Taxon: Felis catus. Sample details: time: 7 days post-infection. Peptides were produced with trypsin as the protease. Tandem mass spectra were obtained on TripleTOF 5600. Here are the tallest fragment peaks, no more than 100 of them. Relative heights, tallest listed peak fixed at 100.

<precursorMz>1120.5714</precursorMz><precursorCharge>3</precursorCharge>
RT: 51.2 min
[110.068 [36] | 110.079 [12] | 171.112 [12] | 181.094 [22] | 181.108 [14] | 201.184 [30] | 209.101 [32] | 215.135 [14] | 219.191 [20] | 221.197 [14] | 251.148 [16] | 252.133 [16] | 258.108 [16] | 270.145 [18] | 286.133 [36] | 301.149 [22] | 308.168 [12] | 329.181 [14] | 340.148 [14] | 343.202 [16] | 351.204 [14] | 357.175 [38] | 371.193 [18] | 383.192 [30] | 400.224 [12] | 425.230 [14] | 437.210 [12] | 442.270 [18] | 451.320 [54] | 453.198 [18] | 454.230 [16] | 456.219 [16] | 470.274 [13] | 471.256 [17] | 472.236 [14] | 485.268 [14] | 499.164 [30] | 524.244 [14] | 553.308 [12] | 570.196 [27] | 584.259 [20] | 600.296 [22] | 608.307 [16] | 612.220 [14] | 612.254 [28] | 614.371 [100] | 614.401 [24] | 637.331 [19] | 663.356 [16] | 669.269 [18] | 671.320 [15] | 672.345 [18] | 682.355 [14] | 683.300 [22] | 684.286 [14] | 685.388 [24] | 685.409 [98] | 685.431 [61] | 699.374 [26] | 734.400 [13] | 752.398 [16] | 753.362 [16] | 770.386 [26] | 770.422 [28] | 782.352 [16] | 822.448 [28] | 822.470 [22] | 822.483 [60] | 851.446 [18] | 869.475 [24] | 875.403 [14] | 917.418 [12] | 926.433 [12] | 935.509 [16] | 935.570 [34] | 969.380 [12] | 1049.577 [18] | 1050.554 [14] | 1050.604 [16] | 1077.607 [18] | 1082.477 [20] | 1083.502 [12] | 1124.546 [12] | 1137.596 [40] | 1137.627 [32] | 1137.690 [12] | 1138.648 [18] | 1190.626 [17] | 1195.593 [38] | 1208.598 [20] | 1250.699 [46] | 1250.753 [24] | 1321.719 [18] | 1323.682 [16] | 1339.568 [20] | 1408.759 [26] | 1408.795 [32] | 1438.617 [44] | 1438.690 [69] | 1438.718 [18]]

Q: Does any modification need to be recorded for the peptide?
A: Yes, the peptide carries an iTRAQ 8-plex tag on K29.

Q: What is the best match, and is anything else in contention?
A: VADALTQAVAHMDDLPTAMSALSDLHAYK[iTRAQ8plex]
Estimated confidence: 99%

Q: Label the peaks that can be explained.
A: 451.320: y1; 614.371: y2; 685.409: y3; 822.483: y4; 935.570: y5; 1050.604: y6; 1137.627: y7; 1250.699: y8; 1321.719: y9; 1408.759: y10; 770.422: y11(2+); 171.112: b2; 357.175: b4; 699.374: b7; 869.475: b9; 1208.598: b12; 1438.690: b14; 553.308: b6-H2O; 752.398: b8-H2O; 851.446: b9-H2O; 329.181: a4; 252.133: internal PTA-H2O; 258.108: internal ADA; 270.145: internal PTA; 301.149: internal TQA; 371.193: internal ADAL; 499.164: internal HMDD; 110.068: imm H

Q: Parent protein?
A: Hemoglobin subunit alpha (HBA, P07405), residues 62 to 90 (other genes whose proteins hold it: 2).